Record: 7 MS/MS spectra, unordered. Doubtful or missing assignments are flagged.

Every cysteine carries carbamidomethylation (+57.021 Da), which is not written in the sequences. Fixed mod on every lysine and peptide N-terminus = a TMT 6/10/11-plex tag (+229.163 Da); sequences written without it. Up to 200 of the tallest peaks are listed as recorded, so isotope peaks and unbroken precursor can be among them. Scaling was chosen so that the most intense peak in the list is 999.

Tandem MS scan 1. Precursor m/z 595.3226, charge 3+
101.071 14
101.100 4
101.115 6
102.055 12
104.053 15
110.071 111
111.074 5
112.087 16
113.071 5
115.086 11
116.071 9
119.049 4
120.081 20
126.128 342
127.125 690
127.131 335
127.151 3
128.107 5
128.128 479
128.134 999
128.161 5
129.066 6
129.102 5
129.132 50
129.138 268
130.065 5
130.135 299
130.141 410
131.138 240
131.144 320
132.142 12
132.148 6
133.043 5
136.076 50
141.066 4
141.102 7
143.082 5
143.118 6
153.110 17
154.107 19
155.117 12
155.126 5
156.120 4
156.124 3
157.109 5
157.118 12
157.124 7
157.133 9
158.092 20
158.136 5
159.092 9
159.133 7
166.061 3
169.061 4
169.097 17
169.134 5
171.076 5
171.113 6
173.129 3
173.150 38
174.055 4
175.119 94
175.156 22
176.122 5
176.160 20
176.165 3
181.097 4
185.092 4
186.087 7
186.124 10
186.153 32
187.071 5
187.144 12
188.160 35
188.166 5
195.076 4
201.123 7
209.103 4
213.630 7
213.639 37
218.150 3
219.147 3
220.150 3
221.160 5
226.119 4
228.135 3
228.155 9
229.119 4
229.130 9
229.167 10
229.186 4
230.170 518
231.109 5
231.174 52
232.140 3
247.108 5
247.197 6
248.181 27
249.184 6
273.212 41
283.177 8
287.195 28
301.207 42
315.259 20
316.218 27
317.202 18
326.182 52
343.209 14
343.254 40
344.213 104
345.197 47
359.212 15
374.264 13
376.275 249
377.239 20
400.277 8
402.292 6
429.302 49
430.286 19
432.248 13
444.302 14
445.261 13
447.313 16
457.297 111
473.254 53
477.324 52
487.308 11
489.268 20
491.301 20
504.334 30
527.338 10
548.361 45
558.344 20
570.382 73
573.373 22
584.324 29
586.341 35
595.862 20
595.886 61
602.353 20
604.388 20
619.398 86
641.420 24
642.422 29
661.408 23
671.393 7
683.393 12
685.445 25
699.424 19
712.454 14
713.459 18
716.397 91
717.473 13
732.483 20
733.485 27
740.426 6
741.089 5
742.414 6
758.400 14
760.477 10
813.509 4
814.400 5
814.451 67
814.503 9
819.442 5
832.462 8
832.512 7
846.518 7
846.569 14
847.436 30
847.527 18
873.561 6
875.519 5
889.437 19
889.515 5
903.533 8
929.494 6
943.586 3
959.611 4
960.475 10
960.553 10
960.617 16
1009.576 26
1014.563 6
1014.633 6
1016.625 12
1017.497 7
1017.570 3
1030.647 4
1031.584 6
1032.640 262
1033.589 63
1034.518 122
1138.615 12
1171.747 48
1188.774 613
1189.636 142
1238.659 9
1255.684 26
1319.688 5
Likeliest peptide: no confident match

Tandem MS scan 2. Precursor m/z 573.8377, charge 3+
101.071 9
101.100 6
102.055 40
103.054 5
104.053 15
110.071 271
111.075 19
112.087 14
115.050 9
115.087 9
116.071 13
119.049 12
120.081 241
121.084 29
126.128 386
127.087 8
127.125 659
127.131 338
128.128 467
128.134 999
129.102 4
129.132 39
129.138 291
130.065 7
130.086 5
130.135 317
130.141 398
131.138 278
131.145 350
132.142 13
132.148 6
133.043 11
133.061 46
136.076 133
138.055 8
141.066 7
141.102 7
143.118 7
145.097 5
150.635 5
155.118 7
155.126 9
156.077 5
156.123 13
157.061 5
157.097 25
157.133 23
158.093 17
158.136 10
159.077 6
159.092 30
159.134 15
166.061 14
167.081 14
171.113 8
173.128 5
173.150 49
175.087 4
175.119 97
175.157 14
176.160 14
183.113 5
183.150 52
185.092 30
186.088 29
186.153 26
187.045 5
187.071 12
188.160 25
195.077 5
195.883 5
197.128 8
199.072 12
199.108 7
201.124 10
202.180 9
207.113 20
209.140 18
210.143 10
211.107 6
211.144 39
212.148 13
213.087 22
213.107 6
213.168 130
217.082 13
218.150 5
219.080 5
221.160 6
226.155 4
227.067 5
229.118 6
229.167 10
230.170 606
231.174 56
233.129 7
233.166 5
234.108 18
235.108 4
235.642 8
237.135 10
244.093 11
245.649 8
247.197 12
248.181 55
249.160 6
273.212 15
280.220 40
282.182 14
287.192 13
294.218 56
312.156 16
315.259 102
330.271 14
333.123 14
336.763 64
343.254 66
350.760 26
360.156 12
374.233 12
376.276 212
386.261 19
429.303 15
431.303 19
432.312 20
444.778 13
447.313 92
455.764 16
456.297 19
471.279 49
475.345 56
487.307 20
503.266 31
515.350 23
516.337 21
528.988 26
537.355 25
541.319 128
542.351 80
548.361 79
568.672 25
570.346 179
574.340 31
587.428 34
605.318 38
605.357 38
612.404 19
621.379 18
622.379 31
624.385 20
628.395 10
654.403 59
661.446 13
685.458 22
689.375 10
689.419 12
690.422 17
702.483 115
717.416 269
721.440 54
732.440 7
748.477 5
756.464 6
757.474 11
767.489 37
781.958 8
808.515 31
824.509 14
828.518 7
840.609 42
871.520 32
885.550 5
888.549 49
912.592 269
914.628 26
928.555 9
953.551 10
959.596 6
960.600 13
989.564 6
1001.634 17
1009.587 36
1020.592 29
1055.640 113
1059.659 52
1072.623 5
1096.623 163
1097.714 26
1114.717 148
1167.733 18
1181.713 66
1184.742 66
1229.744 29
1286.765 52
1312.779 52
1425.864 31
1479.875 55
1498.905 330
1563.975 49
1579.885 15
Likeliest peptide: not identified

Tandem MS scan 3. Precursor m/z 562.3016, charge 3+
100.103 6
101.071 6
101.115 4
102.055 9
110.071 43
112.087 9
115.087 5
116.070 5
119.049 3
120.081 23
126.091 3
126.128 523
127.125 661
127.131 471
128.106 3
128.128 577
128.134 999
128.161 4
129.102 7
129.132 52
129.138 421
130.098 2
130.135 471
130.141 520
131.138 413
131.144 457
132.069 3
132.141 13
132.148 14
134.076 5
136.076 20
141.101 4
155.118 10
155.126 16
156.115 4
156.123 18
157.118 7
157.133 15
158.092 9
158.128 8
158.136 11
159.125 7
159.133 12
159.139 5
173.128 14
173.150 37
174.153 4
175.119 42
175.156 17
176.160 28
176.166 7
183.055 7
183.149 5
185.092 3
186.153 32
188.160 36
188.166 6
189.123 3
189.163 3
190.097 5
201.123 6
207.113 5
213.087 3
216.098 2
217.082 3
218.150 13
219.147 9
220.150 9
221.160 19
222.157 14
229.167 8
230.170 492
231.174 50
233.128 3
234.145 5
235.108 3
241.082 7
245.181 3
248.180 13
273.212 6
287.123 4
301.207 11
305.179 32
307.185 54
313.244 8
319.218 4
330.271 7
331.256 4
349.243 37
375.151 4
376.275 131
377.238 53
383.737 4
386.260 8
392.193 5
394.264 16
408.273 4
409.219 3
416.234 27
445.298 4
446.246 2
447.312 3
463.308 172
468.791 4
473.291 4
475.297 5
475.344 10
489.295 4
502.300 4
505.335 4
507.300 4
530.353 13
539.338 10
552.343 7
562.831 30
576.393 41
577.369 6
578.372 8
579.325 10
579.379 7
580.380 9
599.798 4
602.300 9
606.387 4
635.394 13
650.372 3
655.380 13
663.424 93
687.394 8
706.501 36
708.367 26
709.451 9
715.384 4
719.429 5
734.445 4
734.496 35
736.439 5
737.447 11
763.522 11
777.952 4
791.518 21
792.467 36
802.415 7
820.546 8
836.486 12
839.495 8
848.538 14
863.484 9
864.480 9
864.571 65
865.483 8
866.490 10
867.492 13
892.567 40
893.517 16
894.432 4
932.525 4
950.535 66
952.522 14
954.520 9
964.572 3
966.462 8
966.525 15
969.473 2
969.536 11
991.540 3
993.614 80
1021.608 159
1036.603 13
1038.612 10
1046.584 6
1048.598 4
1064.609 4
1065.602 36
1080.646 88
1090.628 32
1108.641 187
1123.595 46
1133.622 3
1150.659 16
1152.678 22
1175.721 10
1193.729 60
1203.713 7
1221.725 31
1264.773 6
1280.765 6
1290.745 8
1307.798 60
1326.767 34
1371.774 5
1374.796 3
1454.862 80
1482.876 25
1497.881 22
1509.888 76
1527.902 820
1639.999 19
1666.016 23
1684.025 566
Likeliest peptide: unassigned

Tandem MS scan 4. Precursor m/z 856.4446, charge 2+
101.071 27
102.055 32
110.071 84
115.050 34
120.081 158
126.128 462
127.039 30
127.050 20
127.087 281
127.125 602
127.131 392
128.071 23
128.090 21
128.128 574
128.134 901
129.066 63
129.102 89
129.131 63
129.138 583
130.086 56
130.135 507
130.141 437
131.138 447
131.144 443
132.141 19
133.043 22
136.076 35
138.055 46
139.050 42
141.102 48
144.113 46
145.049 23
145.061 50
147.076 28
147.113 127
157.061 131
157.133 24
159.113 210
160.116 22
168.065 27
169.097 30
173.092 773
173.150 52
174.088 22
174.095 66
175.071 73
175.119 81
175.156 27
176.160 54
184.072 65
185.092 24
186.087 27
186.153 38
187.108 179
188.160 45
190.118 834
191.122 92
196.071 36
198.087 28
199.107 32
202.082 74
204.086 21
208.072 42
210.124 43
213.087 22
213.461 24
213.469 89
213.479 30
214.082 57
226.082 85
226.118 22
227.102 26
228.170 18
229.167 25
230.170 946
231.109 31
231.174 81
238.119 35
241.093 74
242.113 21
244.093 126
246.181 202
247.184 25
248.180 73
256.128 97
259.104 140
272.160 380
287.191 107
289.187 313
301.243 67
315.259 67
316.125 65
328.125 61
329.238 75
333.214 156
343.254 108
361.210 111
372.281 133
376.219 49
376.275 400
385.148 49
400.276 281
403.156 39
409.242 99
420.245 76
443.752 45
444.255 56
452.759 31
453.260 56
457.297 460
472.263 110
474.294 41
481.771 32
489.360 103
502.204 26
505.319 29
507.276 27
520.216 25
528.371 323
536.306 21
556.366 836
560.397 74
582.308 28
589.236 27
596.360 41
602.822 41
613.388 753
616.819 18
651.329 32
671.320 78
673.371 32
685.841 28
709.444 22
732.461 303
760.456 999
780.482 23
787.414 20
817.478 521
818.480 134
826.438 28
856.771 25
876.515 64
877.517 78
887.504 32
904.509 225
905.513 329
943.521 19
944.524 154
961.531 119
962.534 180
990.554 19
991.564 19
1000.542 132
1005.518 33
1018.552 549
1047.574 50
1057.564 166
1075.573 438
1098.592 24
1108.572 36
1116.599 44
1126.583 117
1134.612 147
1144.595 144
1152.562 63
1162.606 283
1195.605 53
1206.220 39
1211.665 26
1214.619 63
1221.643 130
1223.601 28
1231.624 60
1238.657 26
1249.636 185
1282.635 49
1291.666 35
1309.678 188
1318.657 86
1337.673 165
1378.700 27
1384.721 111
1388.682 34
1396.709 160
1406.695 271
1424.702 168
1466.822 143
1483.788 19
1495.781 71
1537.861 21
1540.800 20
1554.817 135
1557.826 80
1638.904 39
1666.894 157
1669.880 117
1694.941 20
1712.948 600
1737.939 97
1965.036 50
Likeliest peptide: unassigned

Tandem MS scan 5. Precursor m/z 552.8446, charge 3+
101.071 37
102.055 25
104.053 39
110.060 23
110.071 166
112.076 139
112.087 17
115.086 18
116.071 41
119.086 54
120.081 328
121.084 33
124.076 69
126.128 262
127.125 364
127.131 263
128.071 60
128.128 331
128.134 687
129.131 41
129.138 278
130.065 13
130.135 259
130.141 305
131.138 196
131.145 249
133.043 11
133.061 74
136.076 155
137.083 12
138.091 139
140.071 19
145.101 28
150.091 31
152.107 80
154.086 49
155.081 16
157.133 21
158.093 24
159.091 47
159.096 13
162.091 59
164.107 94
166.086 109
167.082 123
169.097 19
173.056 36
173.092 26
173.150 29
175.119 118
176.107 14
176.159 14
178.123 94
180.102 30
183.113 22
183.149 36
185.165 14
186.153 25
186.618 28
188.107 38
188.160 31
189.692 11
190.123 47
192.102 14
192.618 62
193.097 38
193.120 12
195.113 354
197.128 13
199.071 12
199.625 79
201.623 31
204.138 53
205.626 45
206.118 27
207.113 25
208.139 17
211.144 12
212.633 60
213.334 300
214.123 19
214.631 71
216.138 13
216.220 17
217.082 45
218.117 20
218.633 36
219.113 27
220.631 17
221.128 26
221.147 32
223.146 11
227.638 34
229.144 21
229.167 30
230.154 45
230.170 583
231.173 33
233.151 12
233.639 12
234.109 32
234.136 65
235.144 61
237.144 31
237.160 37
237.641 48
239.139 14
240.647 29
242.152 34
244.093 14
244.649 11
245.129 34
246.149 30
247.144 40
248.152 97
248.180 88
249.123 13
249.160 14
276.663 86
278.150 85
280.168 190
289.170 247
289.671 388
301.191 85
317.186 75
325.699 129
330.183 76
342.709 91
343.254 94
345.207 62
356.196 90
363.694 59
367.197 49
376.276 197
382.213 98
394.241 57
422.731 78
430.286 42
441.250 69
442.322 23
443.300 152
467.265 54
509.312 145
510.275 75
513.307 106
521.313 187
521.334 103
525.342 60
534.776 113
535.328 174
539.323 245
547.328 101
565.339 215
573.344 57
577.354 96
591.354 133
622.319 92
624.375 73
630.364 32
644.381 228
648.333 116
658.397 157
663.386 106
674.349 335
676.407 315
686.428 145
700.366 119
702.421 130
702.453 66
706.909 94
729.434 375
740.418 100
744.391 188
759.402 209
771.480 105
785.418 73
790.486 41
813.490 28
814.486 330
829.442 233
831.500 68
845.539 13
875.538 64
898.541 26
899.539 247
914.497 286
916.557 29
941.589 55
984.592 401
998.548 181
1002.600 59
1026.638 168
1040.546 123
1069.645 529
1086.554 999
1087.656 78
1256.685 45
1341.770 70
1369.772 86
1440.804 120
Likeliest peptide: no peptide assigned

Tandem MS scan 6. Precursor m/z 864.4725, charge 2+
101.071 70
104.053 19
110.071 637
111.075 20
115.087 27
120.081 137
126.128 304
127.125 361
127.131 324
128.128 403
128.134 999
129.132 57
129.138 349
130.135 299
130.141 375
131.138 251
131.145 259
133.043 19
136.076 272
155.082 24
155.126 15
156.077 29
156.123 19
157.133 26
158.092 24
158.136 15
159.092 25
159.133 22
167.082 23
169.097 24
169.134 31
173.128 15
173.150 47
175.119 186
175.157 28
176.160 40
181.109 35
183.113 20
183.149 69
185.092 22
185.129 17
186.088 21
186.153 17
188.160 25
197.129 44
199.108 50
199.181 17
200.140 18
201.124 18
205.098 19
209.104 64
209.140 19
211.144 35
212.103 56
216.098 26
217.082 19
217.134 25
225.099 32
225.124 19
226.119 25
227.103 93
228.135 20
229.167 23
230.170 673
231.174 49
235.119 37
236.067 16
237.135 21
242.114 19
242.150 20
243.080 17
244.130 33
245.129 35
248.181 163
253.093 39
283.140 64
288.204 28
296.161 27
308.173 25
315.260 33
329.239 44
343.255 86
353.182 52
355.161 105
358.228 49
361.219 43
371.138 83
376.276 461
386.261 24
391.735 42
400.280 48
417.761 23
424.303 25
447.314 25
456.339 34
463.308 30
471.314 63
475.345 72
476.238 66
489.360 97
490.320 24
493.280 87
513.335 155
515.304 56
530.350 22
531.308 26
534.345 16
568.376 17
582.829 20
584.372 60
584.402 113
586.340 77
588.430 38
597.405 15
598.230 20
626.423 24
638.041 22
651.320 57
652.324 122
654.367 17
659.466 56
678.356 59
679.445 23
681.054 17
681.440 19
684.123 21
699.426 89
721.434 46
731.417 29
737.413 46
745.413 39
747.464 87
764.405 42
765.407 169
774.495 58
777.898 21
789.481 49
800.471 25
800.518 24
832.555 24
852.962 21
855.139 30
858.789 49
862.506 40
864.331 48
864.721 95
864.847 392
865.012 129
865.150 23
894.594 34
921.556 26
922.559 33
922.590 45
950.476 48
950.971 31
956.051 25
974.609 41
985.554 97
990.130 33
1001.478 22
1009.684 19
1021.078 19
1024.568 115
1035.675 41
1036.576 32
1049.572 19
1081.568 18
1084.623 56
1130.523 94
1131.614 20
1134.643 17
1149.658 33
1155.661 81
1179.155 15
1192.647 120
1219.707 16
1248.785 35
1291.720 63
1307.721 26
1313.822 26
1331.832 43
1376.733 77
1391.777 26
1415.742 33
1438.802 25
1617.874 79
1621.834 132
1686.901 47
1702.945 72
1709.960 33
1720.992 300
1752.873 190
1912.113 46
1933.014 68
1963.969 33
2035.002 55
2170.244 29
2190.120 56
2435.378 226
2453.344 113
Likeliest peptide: none found

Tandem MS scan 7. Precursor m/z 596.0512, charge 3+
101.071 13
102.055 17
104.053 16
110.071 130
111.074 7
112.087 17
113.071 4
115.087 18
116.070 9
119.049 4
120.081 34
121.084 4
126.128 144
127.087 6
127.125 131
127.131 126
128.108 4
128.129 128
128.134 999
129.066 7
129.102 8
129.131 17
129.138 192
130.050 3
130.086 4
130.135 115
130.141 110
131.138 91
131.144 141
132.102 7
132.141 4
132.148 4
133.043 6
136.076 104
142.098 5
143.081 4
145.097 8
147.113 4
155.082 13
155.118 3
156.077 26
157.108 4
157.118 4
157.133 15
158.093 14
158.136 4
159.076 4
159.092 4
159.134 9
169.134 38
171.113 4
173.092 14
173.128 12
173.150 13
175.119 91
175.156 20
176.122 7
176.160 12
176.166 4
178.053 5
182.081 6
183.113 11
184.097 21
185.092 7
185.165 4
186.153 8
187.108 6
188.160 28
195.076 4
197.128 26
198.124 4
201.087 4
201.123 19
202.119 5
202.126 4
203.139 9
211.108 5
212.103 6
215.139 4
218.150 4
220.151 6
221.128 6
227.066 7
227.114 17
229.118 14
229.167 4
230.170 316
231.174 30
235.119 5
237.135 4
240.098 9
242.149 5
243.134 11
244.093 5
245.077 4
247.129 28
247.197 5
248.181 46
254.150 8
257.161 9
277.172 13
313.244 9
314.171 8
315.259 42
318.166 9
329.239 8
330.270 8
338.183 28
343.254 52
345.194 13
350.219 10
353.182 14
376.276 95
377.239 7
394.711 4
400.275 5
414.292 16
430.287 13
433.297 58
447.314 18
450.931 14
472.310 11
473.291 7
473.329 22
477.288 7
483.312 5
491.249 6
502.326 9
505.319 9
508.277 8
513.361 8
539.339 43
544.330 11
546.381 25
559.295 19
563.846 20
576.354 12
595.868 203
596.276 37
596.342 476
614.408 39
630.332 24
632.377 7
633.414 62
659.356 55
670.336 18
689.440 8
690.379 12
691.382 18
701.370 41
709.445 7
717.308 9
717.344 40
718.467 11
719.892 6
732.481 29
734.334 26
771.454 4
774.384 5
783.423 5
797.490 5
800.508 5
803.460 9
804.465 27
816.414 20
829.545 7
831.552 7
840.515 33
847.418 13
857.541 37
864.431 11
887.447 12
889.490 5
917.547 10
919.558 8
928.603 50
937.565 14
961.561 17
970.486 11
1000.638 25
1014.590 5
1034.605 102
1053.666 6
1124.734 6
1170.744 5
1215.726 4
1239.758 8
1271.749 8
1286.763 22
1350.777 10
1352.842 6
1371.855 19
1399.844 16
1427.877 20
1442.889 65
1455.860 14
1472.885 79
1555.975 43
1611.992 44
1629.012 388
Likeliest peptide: no reliable match

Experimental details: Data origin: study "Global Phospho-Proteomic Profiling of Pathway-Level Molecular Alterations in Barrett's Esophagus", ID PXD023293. The sample was taken from Homo sapiens. Protease for the digest: trypsin. The instrument in this experiment was Q Exactive HF-X. Fragment peaks have been charge-reduced to 1+ wherever their charge could be determined.